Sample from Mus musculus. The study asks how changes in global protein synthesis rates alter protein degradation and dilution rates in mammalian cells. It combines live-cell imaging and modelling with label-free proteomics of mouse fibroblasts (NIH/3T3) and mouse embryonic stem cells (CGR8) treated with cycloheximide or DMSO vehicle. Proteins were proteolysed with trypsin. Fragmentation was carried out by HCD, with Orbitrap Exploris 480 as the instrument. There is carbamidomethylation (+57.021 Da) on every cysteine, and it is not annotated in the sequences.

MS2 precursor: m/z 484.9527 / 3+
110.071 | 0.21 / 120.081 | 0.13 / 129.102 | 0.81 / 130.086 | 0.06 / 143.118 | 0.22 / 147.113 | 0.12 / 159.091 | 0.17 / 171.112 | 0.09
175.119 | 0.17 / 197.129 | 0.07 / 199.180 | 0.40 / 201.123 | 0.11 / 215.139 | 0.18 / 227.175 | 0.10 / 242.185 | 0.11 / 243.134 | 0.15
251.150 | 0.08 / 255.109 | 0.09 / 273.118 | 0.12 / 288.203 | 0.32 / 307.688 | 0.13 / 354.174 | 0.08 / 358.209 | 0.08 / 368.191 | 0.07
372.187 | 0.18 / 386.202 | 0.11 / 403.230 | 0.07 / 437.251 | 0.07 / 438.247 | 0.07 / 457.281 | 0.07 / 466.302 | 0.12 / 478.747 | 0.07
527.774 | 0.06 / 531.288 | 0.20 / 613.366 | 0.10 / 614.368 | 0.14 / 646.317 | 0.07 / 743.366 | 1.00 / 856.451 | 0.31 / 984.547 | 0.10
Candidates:
1. LLELKLPDNELR, 99%
PTMs: none
Formula: C65H113N17O20
Intensity explained: 48%
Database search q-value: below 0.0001
Source protein: Vasorin (Vasn, Q9CZT5)
Species: Mus musculus
Neutral mass: 1451.836 Da
Residues whose order the peaks leave open: E3-L4, N9-E10
Matched peaks: 175.119 is y1 | 288.203 is y2 | 531.288 is y4 | 646.317 is y5 | 743.366 is y6 | 372.187 is y6^2+ | 856.451 is y7 | 984.547 is y8 | 227.175 is b2 | 199.180 is a2 | 215.139 is int LE-CO | 242.185 is int LK | 243.134 is int LE